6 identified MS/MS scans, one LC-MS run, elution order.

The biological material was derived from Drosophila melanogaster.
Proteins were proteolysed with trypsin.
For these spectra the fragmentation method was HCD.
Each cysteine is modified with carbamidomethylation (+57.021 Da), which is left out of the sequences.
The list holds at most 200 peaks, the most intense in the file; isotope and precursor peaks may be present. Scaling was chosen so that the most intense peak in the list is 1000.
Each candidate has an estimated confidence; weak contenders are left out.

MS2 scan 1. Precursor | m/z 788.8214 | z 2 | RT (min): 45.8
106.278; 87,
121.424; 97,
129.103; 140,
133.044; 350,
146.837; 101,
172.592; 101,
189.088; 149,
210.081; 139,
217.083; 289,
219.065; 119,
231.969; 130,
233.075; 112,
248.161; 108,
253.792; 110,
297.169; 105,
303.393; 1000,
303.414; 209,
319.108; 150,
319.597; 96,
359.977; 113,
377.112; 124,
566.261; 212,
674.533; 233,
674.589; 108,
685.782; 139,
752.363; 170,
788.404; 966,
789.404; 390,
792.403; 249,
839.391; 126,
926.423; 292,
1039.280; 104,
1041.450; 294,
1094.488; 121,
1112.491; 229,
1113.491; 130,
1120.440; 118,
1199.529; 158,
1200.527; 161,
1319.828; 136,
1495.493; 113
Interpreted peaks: 248.161 [y2 +TK]; 566.261 [y5 +CSA]; 752.363 [y7 +SV]; 839.391 [y8 +S]; 926.423 [y9 +S]; 1041.450 [y10 +D]; 1112.491 [y11 +A]; 1199.529 [y12 +S]; 217.083 [b2 +SE]; 377.112 [b3 +C]; 129.103 [y1-H2O]; 1094.488 [y11-H2O]; 189.088 [a2]; 319.108 [internal-CSA]; 133.044 [immonium C(cam)]; 1113.491 [y11 M+1]; 1200.527 [y12 M+1]
Leading candidate: SECSADSSSVCSATK at M+1 99%
Formula: C58H98N18O29S2
Share of listed intensity explained: 39%
Protein's organism: Drosophila melanogaster
Measured neutral mass: 1575.628 Da (M+1 peak)

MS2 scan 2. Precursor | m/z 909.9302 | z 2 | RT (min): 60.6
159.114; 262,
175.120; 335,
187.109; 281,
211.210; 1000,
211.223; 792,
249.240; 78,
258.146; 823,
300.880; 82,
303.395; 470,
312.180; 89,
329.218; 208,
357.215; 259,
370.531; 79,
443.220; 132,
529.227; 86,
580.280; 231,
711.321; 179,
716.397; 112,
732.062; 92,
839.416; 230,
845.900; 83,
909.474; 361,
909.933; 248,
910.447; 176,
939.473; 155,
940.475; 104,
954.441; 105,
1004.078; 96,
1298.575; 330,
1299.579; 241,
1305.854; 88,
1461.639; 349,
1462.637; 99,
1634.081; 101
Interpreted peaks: 175.120 [y1 +R]; 312.180 [y2 +H]; 443.220 [y3 +M]; 580.280 [y4 +H]; 711.321 [y5 +M]; 839.416 [y6 +K]; 954.441 [y7 +D]; 1298.575 [y10 +SEQ]; 1461.639 [y11 +Y]; 187.109 [b2 +SV]; 258.146 [b3 +A]; 357.215 [b4 +V]; 159.114 [a2]; 329.218 [a4]; 1299.579 [y10 M+1]; 1462.637 [y11 M+1]
Leading candidate: SVAVYSEQDKMHMHR at M+1 99%
Formula: C76H120N24O24S2
Share of listed intensity explained: 50%
Protein's organism: Drosophila melanogaster
Measured neutral mass: 1817.846 Da (M+1 peak)

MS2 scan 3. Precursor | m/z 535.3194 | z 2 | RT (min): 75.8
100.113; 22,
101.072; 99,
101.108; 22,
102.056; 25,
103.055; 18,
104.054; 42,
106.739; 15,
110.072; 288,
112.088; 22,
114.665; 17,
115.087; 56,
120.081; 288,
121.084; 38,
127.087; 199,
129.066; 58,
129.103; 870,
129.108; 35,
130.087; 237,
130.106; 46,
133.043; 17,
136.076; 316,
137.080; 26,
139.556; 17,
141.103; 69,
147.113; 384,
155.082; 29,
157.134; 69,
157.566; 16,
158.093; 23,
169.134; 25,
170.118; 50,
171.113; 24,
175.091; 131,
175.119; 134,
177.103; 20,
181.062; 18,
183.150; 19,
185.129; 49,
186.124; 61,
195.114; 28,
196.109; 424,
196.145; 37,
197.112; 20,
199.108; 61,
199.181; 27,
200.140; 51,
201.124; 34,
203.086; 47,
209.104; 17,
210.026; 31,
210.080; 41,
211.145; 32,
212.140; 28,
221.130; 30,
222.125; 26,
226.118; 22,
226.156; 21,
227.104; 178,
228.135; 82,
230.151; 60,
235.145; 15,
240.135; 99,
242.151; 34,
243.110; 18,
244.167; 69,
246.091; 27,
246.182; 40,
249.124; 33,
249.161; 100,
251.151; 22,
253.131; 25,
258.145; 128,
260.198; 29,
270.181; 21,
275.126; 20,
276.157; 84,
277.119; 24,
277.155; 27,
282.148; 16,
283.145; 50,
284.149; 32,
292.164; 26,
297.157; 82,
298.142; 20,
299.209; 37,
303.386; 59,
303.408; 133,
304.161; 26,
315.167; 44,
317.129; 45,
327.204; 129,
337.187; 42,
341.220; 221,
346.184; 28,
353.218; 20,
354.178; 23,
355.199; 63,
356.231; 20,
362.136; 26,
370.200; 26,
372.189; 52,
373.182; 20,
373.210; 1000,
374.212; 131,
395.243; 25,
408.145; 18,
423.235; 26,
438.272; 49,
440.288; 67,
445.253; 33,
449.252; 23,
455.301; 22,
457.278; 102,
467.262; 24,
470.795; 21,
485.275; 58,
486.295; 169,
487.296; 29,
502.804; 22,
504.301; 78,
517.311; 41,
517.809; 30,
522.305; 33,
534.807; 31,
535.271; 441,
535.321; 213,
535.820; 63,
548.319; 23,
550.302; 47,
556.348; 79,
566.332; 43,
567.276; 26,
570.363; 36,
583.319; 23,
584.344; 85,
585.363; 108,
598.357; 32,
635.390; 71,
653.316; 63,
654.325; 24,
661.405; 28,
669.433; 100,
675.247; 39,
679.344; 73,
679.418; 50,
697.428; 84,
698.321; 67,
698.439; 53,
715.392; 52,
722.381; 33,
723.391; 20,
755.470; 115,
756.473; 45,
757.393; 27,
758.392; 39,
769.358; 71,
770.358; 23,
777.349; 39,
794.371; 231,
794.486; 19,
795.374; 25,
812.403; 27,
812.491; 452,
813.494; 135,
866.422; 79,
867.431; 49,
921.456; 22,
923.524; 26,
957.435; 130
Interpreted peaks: 147.113 [y1 +K]; 276.157 [y2 +E]; 373.210 [y3 +P]; 486.295 [y4 +L]; 585.363 [y5 +V]; 755.470 [y7 +GI]; 812.491 [y8 +G]; 470.795 [y9^2 +K]; 258.145 [b2 +[Formyl]-TK]; 315.167 [b3 +G]; 372.189 [b4 +G]; 485.275 [b5 +I]; 584.344 [b6 +V]; 697.428 [b7 +L]; 794.486 [b8 +P]; 923.524 [b9 +E]; 129.103 [y1-H2O]; 130.087 [y1-NH3]; 355.199 [y3-H2O]; 240.135 [b2-H2O]; 297.157 [b3-H2O]; 298.142 [b3-NH3]; 354.178 [b4-H2O]; 467.262 [b5-H2O]; 566.332 [b6-H2O]; 679.418 [b7-H2O]; 102.056 [a1]; 230.151 [a2]; 457.278 [a5]; 556.348 [a6]; 669.433 [a7]; 535.321 [p^2]; 228.135 [internal-GGI]; 270.181 [internal-GIV]; 327.204 [internal-GGIV]; 356.231 [internal-KGGI]; 101.108 [immonium K]; 130.106 [y1-H2O M+1]; 374.212 [y3 M+1]; 487.296 [y4 M+1]; 535.820 [p^2 M+1]; 756.473 [y7 M+1]; 813.494 [y8 M+1]
Leading candidate: [Formyl]-TKGGIVLPEK 85%
Formula: C48H84N12O15
Share of listed intensity explained: 44%
Protein's organism: Drosophila melanogaster
Measured neutral mass: 1068.624 Da

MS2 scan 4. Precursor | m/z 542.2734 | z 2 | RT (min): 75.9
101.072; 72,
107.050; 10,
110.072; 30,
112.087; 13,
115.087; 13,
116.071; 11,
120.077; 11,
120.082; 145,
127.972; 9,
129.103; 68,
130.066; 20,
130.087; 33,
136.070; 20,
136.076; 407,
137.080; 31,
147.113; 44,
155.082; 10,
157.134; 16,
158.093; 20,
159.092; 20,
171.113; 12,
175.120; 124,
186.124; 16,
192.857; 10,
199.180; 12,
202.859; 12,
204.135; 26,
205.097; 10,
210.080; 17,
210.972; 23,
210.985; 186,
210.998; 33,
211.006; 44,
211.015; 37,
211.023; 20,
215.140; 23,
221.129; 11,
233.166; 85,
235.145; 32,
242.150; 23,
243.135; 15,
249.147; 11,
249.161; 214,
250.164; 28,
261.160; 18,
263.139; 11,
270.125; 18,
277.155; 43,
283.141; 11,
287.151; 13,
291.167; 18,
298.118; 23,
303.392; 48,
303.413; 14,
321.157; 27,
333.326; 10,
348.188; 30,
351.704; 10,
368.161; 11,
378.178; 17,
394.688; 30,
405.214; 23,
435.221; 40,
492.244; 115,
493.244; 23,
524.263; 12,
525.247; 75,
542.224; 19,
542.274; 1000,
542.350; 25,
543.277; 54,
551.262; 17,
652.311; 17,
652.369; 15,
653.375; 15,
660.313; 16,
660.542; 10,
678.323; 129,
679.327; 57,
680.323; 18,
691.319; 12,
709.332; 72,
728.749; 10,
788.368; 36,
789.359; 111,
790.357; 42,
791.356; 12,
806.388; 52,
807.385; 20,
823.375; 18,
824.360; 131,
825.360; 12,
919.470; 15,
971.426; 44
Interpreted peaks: 147.113 [y1 +K]; 204.135 [y2 +G]; 291.167 [y3 +S]; 348.188 [y4 +G]; 435.221 [y5 +S]; 492.244 [y6 +G]; 678.323 [y7 +W]; 806.388 [y8 +Q]; 919.470 [y9 +L]; 277.155 [b2 +YL]; 405.214 [b3 +Q]; 129.103 [y1-H2O]; 130.087 [y1-NH3]; 186.124 [y2-H2O]; 660.313 [y7-H2O]; 788.368 [y8-H2O]; 789.359 [y8-NH3]; 394.688 [y8-H2O^2]; 249.161 [a2]; 242.150 [internal-LQ]; 101.072 [immonium Q]; 136.076 [immonium Y]; 159.092 [immonium W]; 137.080 [immonium Y M+1]; 250.164 [a2 M+1]; 493.244 [y6 M+1]; 679.327 [y7 M+1]; 790.357 [y8-NH3 M+1]; 791.356 [y8-NH3 M+2]; 807.385 [y8 M+1]
Leading candidate: YLQWGSGSGK at M+1 99%
Formula: C49H71N13O15
Share of listed intensity explained: 39%
Protein's organism: Drosophila melanogaster
Measured neutral mass: 1082.532 Da (M+1 peak)

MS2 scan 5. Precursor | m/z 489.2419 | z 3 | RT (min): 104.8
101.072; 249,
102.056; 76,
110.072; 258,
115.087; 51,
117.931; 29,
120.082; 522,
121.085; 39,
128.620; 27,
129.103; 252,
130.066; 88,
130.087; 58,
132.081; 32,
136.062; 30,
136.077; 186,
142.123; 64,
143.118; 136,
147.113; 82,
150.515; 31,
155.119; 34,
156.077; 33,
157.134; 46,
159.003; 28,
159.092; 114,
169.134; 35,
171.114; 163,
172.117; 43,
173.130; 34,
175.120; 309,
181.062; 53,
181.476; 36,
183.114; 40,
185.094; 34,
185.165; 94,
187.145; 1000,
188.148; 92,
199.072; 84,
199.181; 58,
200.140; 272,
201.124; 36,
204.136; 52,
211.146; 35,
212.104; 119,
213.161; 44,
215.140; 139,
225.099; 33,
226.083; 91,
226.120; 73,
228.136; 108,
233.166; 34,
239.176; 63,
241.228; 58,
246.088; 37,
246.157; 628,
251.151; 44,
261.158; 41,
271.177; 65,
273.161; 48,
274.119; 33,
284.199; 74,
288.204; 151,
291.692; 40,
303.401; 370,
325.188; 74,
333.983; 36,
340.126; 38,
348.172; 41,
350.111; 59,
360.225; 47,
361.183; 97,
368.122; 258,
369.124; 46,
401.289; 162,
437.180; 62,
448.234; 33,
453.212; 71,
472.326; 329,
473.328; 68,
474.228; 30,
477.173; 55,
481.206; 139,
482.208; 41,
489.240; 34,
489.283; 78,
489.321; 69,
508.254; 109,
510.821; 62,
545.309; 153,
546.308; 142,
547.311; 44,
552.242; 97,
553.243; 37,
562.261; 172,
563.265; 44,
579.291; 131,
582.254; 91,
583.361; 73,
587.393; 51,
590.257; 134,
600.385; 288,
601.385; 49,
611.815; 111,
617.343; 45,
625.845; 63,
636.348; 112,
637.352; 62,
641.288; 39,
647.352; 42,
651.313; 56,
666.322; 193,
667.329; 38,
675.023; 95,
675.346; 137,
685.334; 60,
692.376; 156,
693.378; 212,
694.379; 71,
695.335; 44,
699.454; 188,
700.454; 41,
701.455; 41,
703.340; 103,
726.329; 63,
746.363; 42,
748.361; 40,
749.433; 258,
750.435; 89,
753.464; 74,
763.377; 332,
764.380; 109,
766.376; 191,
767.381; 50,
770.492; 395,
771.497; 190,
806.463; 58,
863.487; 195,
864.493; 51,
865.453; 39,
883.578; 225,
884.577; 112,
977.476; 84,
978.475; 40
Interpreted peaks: 175.120 [y1 +R]; 246.157 [y2 +A]; 361.183 [y3 +D]; 508.254 [y4 +F]; 579.291 [y5 +A]; 666.322 [y6 +S]; 763.377 [y7 +P]; 477.173 [b4]; 590.257 [b5 +L]; 703.340 [b6 +I]; 562.261 [y5-NH3]; 685.334 [b6-H2O]; 675.346 [a6]; 489.240 [p^3]; 325.188 [internal-PNL]; 120.082 [immonium F]; 121.085 [immonium F M+1]; 563.265 [y5-NH3 M+1]; 667.329 [y6 M+1]; 764.380 [y7 M+1]
Leading candidate: ENPNLIPSAFDAR and a sodium ion in place of a proton (+21.982 Da), position not fixed by the fragments 90%
Protein's organism: Drosophila melanogaster
Measured neutral mass: 1464.704 Da

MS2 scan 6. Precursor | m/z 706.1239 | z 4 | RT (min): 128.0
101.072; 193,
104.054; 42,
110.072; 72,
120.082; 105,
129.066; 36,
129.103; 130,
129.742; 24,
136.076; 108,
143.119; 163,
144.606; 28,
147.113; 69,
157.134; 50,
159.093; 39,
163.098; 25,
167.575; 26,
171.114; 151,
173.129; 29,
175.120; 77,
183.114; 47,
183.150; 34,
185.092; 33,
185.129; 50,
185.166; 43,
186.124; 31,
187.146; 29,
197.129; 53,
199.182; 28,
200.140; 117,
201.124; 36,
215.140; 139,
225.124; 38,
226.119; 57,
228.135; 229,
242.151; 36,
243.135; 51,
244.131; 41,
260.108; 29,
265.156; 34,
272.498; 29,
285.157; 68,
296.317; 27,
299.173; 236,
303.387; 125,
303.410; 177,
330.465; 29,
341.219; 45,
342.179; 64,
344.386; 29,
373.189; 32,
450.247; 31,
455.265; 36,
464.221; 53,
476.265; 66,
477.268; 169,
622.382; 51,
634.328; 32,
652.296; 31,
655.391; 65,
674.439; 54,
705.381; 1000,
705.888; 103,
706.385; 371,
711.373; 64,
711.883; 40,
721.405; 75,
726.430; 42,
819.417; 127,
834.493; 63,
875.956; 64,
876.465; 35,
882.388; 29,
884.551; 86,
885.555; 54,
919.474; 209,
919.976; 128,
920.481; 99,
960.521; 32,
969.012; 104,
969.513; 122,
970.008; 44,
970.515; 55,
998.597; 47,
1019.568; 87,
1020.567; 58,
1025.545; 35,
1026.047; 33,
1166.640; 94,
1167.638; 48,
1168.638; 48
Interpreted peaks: 175.120 [y1 +R]; 622.382 [y5]; 711.373 [y12^2]; 819.417 [y14^2 +TD]; 875.956 [y15^2 +I]; 919.474 [y16^2 +S]; 969.012 [y17^2 +V]; 1025.545 [y18^2 +I]; 171.114 [b2 +GL]; 299.173 [b3 +Q]; 1166.640 [b12-NH3]; 143.119 [a2]; 228.135 [internal-GGL]; 285.157 [internal-GLN]; 341.219 [internal-LNI]; 342.179 [internal-GGLN]; 373.189 [internal-LQM]; 101.072 [immonium Q]; 104.054 [immonium M]; 110.072 [immonium H]; 120.082 [immonium F]; 876.465 [y15^2 M+1]; 919.976 [y16^2 M+1]; 920.481 [y16^2 M+2]; 969.513 [y17^2 M+1]; 970.008 [y17^2 M+2]; 970.515 [y17^2 M+3]; 1026.047 [y18^2 M+1]; 1167.638 [b12-NH3 M+1]; 1168.638 [b12-NH3 M+2]
Leading candidate: GLQMGGLNIVSITDNTHVSFNPPRPR at M+1 85%
Formula: C122H198N38O37S
Share of listed intensity explained: 38%
Protein's organism: Drosophila melanogaster
Measured neutral mass: 2820.466 Da (M+1 peak)